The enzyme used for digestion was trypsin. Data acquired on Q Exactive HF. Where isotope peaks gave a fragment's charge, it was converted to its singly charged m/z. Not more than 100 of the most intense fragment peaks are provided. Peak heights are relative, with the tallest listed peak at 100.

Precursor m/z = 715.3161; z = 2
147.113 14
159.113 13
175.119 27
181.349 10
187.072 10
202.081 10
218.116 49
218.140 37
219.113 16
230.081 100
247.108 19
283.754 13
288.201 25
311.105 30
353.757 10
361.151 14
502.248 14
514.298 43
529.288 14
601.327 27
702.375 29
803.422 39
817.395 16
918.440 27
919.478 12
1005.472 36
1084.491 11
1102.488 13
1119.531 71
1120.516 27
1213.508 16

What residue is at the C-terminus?
Arginine (R)

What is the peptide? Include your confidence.
YM[Oxidation]NSDTTSPELR - very high

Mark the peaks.
1119.531: y10, 514.298: y4, 803.422: y7, 1005.472: y9, 311.105: b2, 702.375: y6, 601.327: y5, 918.440: y8, 175.119: y1, 288.201: y2, 247.108: b2-CH4SO, 361.151: b3-CH4SO, 1102.488: y10-NH3, 202.081: int NS

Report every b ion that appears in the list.
b2.

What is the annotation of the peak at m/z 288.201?
For m/z 288.201, the assignment is y2: the last 2 residues (LR), charge 1+.

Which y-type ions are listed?
y1, y2, y4, y5, y6, y7, y8, y9 and y10.

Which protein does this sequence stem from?
Paired amphipathic helix protein Sin3a (SIN3A, Q96ST3), residues 1105 to 1116.